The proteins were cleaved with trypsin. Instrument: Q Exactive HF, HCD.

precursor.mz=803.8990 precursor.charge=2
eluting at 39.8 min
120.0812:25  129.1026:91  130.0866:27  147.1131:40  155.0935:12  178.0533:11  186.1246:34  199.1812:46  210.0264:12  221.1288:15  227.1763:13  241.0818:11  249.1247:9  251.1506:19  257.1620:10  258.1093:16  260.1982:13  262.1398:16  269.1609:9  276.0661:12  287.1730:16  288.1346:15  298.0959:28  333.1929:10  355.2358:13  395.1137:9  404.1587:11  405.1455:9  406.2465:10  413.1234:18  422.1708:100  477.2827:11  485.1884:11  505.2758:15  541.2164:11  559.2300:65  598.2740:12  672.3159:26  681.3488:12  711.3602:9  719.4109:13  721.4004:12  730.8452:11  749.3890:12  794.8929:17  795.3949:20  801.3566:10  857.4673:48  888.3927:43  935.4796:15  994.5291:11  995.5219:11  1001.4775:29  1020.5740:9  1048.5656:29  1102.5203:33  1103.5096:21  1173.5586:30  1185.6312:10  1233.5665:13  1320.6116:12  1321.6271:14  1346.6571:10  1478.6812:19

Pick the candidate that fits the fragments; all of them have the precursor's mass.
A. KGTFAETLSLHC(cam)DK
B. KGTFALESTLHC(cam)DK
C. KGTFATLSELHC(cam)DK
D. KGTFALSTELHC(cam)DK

Answer: C
Matched fragment ions of the b and y series: 16 for A, 16 for B, 20 for C and 17 for D.

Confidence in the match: very high
Peak labels:
y3	422.1708
y1-H2O	129.1026
y4	559.2300
y7	888.3927
y1	147.1131
b2	186.1246
y9	1102.5203
y10	1173.5586
b10	1048.5656
y8	1001.4775
internal HC(cam)	298.0959
y1-NH3	130.0866
y5	672.3159
imm F	120.0812
parent-NH3(2+)	795.3949
internal LH	251.1506
y13	1478.6812
internal HC(cam)D	413.1234
parent-H2O(2+)	794.8929
b3	287.1730
y2	262.1398
internal TF-CO	221.1288
b5	505.2758
b9	935.4796
b7	719.4109
internal C(cam)D	276.0661
y11	1320.6116
b13(2+)	730.8452
y4-H2O	541.2164
y3-H2O	404.1587
a5	477.2827
b11	1185.6312
y6	801.3566
b3-H2O	269.1609
y3-NH3	405.1455
internal TF	249.1247
a10	1020.5740